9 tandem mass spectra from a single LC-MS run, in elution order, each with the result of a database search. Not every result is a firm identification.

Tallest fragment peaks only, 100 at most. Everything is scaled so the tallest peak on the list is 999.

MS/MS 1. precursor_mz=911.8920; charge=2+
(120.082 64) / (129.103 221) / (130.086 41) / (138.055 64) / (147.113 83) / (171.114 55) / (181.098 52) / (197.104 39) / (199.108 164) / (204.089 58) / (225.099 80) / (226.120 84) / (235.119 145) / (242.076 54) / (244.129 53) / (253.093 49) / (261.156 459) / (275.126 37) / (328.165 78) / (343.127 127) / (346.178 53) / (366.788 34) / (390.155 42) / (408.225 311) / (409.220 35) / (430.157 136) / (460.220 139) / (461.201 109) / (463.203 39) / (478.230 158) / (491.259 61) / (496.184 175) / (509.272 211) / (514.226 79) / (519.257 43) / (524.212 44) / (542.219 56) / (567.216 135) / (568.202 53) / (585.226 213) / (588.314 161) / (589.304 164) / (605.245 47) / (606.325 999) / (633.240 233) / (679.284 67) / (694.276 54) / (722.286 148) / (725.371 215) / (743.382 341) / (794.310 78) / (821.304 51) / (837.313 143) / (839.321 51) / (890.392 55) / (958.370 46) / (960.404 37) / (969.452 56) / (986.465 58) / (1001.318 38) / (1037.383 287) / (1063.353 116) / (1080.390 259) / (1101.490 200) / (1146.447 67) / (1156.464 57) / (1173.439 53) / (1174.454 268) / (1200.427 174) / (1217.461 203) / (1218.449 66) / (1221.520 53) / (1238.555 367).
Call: (+43.01)-TDTSHHDQDHPTFNK (fairly high, 90%)
Peak labels: 120.08 F immonium, 129.10 y1-H2O, 130.09 y1-NH3, 147.11 y1, 171.11 int(PT-CO), 181.10 int(PT-H2O), 197.10 int(SH-CO), 199.11 int(PT), 225.10 int(SH), 235.12 int(HP), 242.08 b2-H2O, 244.13 y2-NH3, 253.09 int(HD), 261.16 y2, 275.13 int(HH), 328.17 int(PTF-H2O), 343.13 b3-H2O, 346.18 int(PTF), 390.16 int(HHD), 408.23 y3, 430.16 b4-H2O, 460.22 int(PTFN), 463.20 int(TSHH), 491.26 y4-H2O, 509.27 y4, 567.22 b5-H2O, 585.23 b5, 588.31 y5-H2O, 589.30 y5-NH3, 606.33 y5, 722.29 b6, 725.37 y6-H2O, 743.38 y6, 837.31 b7, 969.45 y8-NH3, 986.47 y8, 1080.39 b9, 1101.49 y9, 1200.43 b10-NH3, 1217.46 b10, 1221.52 y10-NH3, 1238.56 y10

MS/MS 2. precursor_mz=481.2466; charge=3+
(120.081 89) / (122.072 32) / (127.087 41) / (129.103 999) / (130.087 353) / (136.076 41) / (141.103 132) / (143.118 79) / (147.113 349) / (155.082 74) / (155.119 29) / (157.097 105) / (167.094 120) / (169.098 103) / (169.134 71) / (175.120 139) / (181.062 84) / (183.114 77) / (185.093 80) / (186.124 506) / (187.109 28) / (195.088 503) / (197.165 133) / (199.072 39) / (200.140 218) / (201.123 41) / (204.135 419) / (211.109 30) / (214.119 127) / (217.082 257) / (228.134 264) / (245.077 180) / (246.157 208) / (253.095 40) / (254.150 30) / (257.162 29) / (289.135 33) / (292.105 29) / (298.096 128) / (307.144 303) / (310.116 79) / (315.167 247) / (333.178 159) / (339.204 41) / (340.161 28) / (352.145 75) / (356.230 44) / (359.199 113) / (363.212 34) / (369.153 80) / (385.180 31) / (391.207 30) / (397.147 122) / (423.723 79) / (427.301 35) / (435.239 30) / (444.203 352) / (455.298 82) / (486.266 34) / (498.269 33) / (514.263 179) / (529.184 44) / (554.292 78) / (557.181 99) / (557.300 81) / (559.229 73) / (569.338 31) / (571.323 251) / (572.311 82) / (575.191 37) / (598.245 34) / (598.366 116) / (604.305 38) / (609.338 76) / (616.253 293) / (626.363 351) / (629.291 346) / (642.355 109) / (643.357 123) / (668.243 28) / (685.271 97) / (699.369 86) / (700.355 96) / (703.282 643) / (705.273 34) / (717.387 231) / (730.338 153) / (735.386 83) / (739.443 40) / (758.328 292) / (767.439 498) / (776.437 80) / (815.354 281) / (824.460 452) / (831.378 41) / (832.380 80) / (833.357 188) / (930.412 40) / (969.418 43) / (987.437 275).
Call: KINVGGGLSGDHC(+57.02)K (high, 99%)
Peak labels: 129.10 y1-H2O, 130.09 y1-NH3, 147.11 y1, 214.12 int(VGG), 228.13 int(GGL), 289.14 y2-H2O, 307.14 y2, 310.12 int(GDH), 315.17 int(GGLS), 339.20 b3-NH3, 352.15 y6++, 356.23 b3, 397.15 int(SGDH), 427.30 a4, 444.20 y3, 455.30 b4, 559.23 y4, 569.34 b6, 598.25 y5-H2O, 598.37 a7, 609.34 b7-NH3, 616.25 y5, 626.36 b7, 685.27 y6-H2O, 703.28 y6, 739.44 b8, 930.41 y9, 969.42 y10-H2O, 987.44 y10

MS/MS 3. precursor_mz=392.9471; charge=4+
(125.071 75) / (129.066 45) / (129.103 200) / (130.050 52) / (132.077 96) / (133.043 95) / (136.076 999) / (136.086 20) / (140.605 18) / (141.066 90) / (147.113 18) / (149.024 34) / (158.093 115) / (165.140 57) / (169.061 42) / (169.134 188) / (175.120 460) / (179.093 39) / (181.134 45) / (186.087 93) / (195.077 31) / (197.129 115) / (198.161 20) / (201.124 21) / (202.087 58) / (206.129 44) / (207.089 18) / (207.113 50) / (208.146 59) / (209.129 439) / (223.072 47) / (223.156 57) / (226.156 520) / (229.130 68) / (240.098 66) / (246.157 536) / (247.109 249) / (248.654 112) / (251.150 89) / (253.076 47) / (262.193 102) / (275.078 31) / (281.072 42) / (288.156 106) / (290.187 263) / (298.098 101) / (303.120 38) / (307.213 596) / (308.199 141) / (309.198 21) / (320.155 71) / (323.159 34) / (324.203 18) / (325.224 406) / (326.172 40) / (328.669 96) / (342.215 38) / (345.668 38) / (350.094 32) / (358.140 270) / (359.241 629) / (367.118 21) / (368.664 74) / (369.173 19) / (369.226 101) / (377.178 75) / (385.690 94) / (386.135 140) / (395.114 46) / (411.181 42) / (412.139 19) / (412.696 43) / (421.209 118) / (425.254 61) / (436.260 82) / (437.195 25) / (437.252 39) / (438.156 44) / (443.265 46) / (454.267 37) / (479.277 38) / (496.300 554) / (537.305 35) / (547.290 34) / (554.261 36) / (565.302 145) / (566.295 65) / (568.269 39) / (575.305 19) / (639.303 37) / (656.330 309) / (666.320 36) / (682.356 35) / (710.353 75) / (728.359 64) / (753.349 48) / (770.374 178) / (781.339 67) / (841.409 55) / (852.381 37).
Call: KPVEE(-18.01)YANC(+57.02)HLAR (low, 60%) / KPVE(-18.01)EYANC(+57.02)HLAR (very low, 30%)
Peak labels (best match): 133.04 C(cam) immonium, 136.08 Y immonium, 158.09 y1-NH3, 169.13 int(PV-CO), 175.12 y1, 186.09 int(AN), 197.13 int(PV), 198.16 a2, 208.15 b2-H2O, 209.13 b2-NH3, 223.16 int(HL-CO), 226.16 b2, 229.13 y2-NH3, 246.16 y2, 248.65 y4++, 251.15 int(HL), 298.10 int(C(+57.02)H), 307.21 b3-H2O, 308.20 b3-NH3, 320.16 y5-NH3++, 325.22 b3, 326.17 int(PVE), 328.67 y5++, 342.22 y3-NH3, 359.24 y3, 377.18 y6-NH3++, 385.69 y6++, 411.18 int(C(+57.02)HL), 412.14 int(NC(+57.02)H), 412.70 y7-NH3++, 421.21 y7++, 436.26 b4-H2O, 454.27 b4, 479.28 y4-NH3, 496.30 y4, 537.31 a5, 547.29 b5-H2O, 565.30 b5, 639.30 y5-NH3, 656.33 y5, 710.35 b6-H2O, 728.36 b6, 753.35 y6-NH3, 770.37 y6, 841.41 y7

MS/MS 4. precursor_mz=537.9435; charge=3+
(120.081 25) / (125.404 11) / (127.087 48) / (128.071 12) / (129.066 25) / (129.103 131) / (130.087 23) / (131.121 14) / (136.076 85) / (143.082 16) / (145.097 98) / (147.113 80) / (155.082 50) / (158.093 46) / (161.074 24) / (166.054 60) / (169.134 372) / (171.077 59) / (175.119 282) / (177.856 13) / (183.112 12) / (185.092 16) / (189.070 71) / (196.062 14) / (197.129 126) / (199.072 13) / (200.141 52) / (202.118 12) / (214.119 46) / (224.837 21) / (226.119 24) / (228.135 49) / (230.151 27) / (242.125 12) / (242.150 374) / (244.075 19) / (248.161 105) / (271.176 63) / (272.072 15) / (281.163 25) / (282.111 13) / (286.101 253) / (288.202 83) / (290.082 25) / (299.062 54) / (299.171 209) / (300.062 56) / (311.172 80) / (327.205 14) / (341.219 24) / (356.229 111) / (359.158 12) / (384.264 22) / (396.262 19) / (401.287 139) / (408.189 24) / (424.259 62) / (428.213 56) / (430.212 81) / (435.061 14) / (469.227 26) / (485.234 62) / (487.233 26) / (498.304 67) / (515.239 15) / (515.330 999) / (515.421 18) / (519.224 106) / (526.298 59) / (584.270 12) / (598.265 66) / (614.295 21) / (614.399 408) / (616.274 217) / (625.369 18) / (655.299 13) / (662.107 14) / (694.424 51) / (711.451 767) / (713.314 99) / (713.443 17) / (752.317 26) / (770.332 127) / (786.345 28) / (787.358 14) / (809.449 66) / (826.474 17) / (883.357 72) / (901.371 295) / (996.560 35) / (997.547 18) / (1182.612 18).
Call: M(+15.99)GPKGEP(+15.99)GDPVNLLR (low, 45%) / MGP(+15.99)KGEP(+15.99)GDPVNLLR (very low, 30%)
Peak labels (best match): 127.09 int(GP-CO), 143.08 int(P(+15.99)G-CO), 155.08 int(GP), 158.09 y1-NH3, 169.13 int(PV-CO), 171.08 int(P(+15.99)G), 175.12 y1, 197.13 int(PV), 200.14 int(NL-CO), 214.12 int(VN), 228.14 int(NL), 271.18 y2-NH3, 286.10 int(P(+15.99)GD), 288.20 y2, 311.17 int(PVN), 327.21 int(VNL), 341.22 int(NLL), 356.23 y6++, 384.26 y3-NH3, 401.29 y3, 424.26 int(PVNL), 428.21 int(KGEP(+15.99)), 430.21 b4, 469.23 b5-H2O, 487.23 b5, 498.30 y4-NH3, 515.33 y4, 598.27 b6-H2O, 614.40 y5, 616.27 b6, 694.42 y6-NH3, 711.45 y6, 786.35 b8, 809.45 y7-NH3, 826.47 y7, 883.36 b9-H2O, 901.37 b9, 1182.61 y11

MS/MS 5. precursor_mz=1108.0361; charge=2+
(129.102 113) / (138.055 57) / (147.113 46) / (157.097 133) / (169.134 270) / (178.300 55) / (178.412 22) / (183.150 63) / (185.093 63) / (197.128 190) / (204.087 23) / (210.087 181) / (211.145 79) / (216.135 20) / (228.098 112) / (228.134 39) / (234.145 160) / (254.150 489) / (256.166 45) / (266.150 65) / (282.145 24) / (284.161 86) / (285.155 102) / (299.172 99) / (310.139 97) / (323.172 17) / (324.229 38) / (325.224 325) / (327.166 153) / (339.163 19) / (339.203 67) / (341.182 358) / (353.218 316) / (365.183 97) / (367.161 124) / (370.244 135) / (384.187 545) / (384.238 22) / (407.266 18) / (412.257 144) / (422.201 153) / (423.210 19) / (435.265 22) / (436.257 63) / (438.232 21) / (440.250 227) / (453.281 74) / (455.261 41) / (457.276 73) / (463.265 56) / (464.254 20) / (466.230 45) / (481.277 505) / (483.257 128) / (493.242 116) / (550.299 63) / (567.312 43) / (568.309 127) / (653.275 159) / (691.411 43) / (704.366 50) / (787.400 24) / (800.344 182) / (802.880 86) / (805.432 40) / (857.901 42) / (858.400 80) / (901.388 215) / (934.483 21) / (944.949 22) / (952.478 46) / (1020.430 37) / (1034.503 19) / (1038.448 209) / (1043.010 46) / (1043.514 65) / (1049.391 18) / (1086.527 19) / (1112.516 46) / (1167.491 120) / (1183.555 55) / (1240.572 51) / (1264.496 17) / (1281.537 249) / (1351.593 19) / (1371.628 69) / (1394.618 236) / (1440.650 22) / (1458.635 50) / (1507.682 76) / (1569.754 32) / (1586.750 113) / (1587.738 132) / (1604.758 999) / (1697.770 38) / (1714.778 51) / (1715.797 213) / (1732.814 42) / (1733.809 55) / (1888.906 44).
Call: (+43.01)-SPVGVQPILNEHTFC(+57.02)AGMSK (fairly high, 90%)
Peak labels: 129.10 y1-H2O, 147.11 y1, 157.10 int(VG), 169.13 int(PV-CO), 183.15 int(PI-CO), 197.13 int(PV), 210.09 b2-H2O, 211.15 int(PI), 216.14 y2-H2O, 228.10 b2, 228.13 int(VQ), 234.15 y2, 254.15 int(PVG), 256.17 int(VGV), 285.16 int(GVQ), 299.17 a3, 324.23 int(PIL), 327.17 b3, 339.20 int(QPI), 353.22 int(PVGV), 365.18 y3, 384.19 b4, 422.20 y4, 455.26 a5, 481.28 int(PVGVQ), 483.26 b5, 493.24 y5, 567.31 int(PILNE), 653.28 y6, 800.34 y7, 802.88 y14++, 857.90 y15-H2O++, 858.40 y15-NH3++, 901.39 y8, 944.95 y17++, 1020.43 y9-H2O, 1034.50 y19-NH3++, 1038.45 y9, 1043.01 y19++, 1043.51 y19++ M+1, 1167.49 y10, 1264.50 y11-NH3, 1281.54 y11, 1394.62 y12, 1586.75 y14-H2O, 1587.74 y14-NH3, 1604.76 y14, 1715.80 y15-NH3, 1732.81 y15, 1733.81 y15 M+1, 1888.91 y17

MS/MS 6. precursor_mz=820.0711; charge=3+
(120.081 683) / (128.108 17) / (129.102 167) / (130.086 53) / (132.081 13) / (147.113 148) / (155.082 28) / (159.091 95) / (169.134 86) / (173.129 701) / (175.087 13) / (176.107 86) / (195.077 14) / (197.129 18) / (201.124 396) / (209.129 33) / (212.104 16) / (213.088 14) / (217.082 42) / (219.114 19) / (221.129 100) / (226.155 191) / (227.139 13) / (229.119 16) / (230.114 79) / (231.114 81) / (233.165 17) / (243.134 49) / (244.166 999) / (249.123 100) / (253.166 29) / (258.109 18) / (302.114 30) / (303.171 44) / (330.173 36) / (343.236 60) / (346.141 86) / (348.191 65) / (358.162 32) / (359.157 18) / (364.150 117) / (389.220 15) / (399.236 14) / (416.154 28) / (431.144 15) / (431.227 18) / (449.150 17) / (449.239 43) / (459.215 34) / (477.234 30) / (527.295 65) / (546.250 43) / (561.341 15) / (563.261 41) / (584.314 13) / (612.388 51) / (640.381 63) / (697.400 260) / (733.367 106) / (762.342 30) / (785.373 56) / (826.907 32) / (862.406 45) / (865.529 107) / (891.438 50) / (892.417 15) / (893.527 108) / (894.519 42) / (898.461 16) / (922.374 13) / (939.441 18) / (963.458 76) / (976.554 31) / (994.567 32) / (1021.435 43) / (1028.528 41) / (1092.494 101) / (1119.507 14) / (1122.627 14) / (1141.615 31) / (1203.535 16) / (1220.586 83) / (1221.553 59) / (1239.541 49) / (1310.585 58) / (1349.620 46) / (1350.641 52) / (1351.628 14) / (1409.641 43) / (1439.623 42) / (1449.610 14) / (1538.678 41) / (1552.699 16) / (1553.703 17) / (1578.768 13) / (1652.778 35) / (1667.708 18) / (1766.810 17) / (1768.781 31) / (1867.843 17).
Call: SLFTDLEAEN(-17.03)DVLHC(+57.02)VAFAVPK (medium, 70%)
Peak labels: 120.08 F immonium, 129.10 y1-H2O, 130.09 y1-NH3, 147.11 y1, 169.13 int(VP-CO), 173.13 a2, 197.13 int(VP), 201.12 b2, 217.08 int(TD), 219.11 int(AF), 221.13 int(FT-CO), 226.16 y2-H2O, 227.14 y2-NH3, 229.12 int(DL), 231.11 int(FT-H2O), 243.13 int(LE), 244.17 y2, 249.12 int(FT), 343.24 y3, 346.14 int(FTD-H2O), 348.19 b3, 358.16 int(DLE), 364.15 int(FTD), 389.22 int(VAFA), 431.23 b4-H2O, 449.24 b4, 477.23 int(LFTD), 546.25 b5-H2O, 561.34 y5, 826.91 y15++, 891.44 y16++, 939.44 y17-NH3++, 1028.53 y9, 1141.62 y10, 1652.78 y15

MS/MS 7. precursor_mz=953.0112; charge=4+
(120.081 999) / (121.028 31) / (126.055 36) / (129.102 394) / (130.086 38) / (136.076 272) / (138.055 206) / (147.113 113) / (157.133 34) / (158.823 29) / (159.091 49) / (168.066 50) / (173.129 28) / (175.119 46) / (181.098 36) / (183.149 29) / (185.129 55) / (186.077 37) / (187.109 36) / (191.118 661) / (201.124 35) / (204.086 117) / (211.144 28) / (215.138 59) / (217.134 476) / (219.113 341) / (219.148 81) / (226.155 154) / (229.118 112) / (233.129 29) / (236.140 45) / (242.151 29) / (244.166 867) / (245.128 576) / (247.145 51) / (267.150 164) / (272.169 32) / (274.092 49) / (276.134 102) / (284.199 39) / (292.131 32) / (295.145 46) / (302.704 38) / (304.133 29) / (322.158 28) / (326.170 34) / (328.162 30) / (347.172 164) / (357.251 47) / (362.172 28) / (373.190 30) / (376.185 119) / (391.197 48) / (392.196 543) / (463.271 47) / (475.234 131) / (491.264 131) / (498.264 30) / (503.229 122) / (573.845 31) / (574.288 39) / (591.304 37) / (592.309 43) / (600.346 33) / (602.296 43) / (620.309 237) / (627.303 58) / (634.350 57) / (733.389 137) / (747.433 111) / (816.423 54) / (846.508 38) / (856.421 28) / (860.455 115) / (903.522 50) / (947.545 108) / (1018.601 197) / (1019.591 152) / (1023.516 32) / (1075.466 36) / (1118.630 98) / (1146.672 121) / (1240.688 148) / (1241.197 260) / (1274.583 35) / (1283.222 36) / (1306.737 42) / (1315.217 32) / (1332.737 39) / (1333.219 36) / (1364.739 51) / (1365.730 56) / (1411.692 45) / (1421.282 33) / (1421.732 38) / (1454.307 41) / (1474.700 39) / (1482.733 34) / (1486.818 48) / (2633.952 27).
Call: AFQPFFVELTM(+15.99)PYSVIRGEAFTLKATVLNYLPK as its M+2 isotope (fairly high, 90%)
Peak labels: 120.08 F immonium, 129.10 y1-H2O, 130.09 y1-NH3, 136.08 Y immonium, 147.11 y1, 173.13 int(TV-CO), 183.15 int(LP-CO), 187.11 int(SV), 191.12 a2, 201.12 int(TV), 211.14 int(LP), 215.14 int(LT), 217.13 int(PF-CO), 219.11 b2, 219.15 int(FV-CO), 226.16 y2-H2O, 229.12 int(VE), 244.17 y2, 245.13 int(PF), 247.15 int(FV), 267.15 int(FF-CO), 276.13 int(FQ), 295.15 int(FF), 347.17 b3, 357.25 y3, 362.17 int(LTM(+15.99)), 373.19 int(FQP), 376.19 int(FVE), 391.20 int(LNY), 392.20 int(PFF), 491.26 int(PFFV), 573.85 y10++, 591.30 b5, 592.31 b5 M+1, 620.31 int(PFFVE), 634.35 y5, 733.39 int(PFFVEL), 747.43 y6, 846.51 y7, 947.55 y8, 1018.60 y9, 1146.67 y10, 1240.69 y22++, 1241.20 y22++ M+1, 1332.74 y24-CH4SO++, 1364.74 y24++, 1421.28 y25++, 1421.73 b25-H2O++

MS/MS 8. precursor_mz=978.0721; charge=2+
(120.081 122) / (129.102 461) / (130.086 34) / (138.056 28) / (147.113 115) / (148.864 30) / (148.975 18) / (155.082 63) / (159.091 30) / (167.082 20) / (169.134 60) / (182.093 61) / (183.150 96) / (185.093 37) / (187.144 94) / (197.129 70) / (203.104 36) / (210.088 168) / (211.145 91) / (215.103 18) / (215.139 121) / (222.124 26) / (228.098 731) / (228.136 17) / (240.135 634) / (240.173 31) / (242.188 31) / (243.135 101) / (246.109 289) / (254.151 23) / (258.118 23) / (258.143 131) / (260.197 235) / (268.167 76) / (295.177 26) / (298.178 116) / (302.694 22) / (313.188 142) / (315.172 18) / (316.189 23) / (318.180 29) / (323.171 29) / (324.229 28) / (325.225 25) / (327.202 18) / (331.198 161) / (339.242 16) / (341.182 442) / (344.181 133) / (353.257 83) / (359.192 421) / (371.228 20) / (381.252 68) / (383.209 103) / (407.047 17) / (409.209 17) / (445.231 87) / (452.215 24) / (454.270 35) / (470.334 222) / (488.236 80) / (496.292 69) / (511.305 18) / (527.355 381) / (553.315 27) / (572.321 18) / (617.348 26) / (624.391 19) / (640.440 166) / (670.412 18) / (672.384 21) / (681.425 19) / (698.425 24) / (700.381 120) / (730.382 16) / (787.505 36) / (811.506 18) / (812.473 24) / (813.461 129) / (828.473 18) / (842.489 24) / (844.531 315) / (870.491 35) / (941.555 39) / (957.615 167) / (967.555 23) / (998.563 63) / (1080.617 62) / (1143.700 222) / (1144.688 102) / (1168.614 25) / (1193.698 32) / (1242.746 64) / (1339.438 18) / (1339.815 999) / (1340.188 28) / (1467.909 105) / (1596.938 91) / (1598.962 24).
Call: (+43.01)-TTIEKPVWLGFLGPIIK (fairly high, 90%)
Peak labels: 120.08 F immonium, 129.10 y1-H2O, 130.09 y1-NH3, 147.11 y1, 155.08 int(GP), 159.09 W immonium, 169.13 int(PV-CO), 183.15 int(PI-CO), 187.14 int(TI-CO), 197.13 int(PV), 211.15 int(PI), 215.14 int(TI), 228.10 b2-H2O, 240.14 int(EK-H2O), 242.19 y2-H2O, 243.14 int(IE), 246.11 b2, 258.14 int(EK), 260.20 y2, 268.17 int(LGP), 318.18 int(LGF), 324.23 int(PII), 325.23 int(KPV), 331.20 a3, 341.18 b3-H2O, 344.18 int(TIE), 359.19 b3, 371.23 int(IEK), 381.25 int(LGPI), 383.21 int(PVW), 470.33 y4, 488.24 b4, 496.29 int(PVWL), 511.31 int(KPVW), 527.36 y5, 553.32 int(PVWLG), 640.44 y6, 670.41 y12++, 700.38 int(PVWLGF), 787.51 y7, 844.53 y8, 957.62 y9, 1143.70 y10, 1339.82 y12, 1467.91 y13

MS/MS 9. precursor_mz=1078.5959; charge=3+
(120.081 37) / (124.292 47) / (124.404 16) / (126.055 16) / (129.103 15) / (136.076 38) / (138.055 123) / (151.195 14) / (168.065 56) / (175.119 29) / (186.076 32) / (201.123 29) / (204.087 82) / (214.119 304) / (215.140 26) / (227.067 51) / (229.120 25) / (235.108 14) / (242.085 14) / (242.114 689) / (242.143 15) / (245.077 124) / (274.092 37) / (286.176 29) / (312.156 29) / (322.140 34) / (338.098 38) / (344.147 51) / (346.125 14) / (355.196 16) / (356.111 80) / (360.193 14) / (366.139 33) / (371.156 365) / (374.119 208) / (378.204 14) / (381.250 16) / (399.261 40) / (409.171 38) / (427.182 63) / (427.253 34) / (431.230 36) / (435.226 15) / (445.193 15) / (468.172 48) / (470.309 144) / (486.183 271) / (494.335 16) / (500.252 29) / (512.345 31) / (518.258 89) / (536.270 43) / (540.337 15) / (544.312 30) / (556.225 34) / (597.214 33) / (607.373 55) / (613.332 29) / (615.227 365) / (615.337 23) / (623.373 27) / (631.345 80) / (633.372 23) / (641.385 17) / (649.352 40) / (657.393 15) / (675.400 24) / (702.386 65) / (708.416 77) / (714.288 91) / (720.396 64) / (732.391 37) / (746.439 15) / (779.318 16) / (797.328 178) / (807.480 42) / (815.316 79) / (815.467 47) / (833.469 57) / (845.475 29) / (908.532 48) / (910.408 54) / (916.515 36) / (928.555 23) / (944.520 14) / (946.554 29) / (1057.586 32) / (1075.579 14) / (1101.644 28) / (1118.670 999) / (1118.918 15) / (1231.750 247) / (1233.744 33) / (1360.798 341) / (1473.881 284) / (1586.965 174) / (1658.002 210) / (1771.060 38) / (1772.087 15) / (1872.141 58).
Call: (+27.99)-GGVEDEVTLSAYITIALLEIPLTVTHPVVR (fairly high, 90%)
Peak labels: 136.08 Y immonium, 175.12 y1, 201.12 int(VT), 214.12 a3, 215.14 int(TL), 227.07 int(ED-H2O), 229.12 int(VE), 235.11 int(AY), 242.11 b3, 245.08 int(ED), 286.18 int(TIA), 322.14 int(SAY), 344.15 int(VED), 356.11 int(EDE-H2O), 360.19 int(YIT-H2O), 371.16 b4, 374.12 int(EDE), 378.20 int(YIT), 399.26 int(ITIA), 427.25 int(ALLE), 435.23 int(LSAY), 445.19 int(DEVT), 468.17 b5-H2O, 470.31 y4, 486.18 b5, 597.21 b6-H2O, 607.37 y5, 615.23 b6, 708.42 y6, 714.29 b7, 797.33 b8-H2O, 807.48 y7, 908.53 y8, 910.41 b9-H2O, 1101.64 y10-NH3, 1118.67 y10, 1231.75 y11, 1360.80 y12, 1473.88 y13, 1586.97 y14, 1658.00 y15, 1872.14 y17

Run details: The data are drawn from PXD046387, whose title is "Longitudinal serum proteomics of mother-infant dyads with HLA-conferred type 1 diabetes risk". The sample originates from Homo sapiens. The sample: material: serum; clinical group: HLA-conferred type 1 diabetes risk. Peptides were generated by digestion with trypsin. Setup: Q Exactive HF, HCD.